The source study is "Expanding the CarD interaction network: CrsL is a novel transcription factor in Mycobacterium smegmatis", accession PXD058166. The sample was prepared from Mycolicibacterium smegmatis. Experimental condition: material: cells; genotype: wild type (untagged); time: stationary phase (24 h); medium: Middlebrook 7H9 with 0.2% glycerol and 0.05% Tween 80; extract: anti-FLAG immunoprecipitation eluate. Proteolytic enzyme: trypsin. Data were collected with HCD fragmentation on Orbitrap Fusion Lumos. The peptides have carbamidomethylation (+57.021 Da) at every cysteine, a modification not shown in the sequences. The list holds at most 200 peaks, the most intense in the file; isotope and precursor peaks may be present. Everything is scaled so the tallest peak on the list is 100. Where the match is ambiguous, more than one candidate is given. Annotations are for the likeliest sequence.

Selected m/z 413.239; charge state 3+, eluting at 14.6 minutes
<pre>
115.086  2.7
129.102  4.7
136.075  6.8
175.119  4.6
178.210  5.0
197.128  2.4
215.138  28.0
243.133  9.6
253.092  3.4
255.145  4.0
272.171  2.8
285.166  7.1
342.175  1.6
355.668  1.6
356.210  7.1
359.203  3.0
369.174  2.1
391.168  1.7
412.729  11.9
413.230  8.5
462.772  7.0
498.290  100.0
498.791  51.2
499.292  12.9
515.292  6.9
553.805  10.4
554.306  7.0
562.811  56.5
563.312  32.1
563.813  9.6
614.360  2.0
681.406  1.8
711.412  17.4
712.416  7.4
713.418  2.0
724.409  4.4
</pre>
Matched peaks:
y(1) +R 175.119
y(2) +P 272.171
y(3) +S 359.203
y(5) +GV 515.292
y(6) +V 614.360
y(7) +P 711.412
y(7)++ 356.210
y(9)++ +GR 462.772
y(10)++ +A 498.290
y(11)++ +E 562.811
b(2) +LE 243.133
y(2)-NH3 255.145
y(3)-NH3 342.175
y(11)-H2O++ 553.805
a(2) 215.138
internal PV 197.128
internal AGR 285.166
y(10)++ M+1 498.791
y(10)++ M+2 499.292
y(11)-H2O++ M+1 554.306
y(11)++ M+1 563.312
y(11)++ M+2 563.813
y(7) M+1 712.416
y(7) M+2 713.418
Top hit: LEAGRPVGVSPR
Probability: 99%
Chemical formula: C53H92N18O16; Intensity explained: 88%; Bond coverage: 9 of 11; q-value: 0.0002; Source protein: Polyketide cyclase / dehydrase and lipid transport (MSMEI_4152, I7GD54); Position in protein: 117-128; Taxon: Mycolicibacterium smegmatis; Neutral mass: 1236.695 Da; Order not shown by the fragments: G4-R5, G8-V9